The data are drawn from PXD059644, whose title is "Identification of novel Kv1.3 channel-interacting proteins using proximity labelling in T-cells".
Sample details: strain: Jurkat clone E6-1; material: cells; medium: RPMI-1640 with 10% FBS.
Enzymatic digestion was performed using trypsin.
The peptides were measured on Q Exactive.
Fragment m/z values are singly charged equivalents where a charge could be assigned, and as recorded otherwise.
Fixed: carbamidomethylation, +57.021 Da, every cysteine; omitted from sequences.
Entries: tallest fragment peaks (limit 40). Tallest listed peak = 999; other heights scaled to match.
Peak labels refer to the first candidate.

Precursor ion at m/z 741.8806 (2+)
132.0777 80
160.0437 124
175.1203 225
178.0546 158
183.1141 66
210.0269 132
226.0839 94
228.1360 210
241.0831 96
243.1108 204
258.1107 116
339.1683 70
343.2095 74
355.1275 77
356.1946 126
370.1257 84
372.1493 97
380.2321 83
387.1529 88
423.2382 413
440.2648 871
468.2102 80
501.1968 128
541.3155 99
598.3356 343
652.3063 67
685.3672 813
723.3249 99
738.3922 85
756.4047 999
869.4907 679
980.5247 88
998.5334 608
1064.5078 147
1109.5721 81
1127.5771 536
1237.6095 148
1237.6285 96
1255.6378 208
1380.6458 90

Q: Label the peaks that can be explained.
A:
y1 +R 175.1203
y3 +PA 343.2095
y4 +P 440.2648
y5 +T 541.3155
y6 +G 598.3356
y7 +S 685.3672
y8 +A 756.4047
y9 +L 869.4907
y10 +E 998.5334
y11 +E 1127.5771
y12 +Q 1255.6378
b2 +IN 228.1360
b3 +Q 356.1946
b12 1237.6095
y4-NH3 423.2382
y8-H2O 738.3922
y10-H2O 980.5247
y11-H2O 1109.5721
y12-H2O 1237.6285
b3-NH3 339.1683
b4-NH3 468.2102
internal NQ 243.1108
internal QE 258.1107
internal QEE 387.1529
internal NQEE 501.1968

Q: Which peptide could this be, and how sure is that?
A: INQEELASGTPPAR, firm

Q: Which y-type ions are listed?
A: y1, y3, y4, y5, y6, y7, y8, y9, y10, y11 and y12.